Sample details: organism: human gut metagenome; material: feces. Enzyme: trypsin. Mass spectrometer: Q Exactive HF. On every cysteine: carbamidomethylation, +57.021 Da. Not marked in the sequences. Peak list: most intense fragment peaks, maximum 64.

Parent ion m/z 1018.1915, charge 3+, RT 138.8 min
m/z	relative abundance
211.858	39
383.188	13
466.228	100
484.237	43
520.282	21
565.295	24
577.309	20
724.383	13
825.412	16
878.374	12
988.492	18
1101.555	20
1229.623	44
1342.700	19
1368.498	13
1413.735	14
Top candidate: (-17.03)-QASLTVSGQLEGELAATALGAIYTFGPTFR 90%
Modified residues: cyclisation to pyroglutamate on the N-terminus | Formula: C138H214N34O44 | Monoisotopic mass: 3051.5553 Da | Explained intensity: 85% | Bonds covered: 11 of 29 | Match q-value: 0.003 | Observed mass: 3051.553 Da
Explained peaks: b5-H2O = 466.228, y11 = 1229.623, b5 = 484.237, b6-H2O = 565.295, y4 = 520.282, y5 = 577.309, y9 = 1101.555, y12 = 1342.700, y8 = 988.492, y7 = 825.412, y13 = 1413.735, y6 = 724.383, b4 = 383.188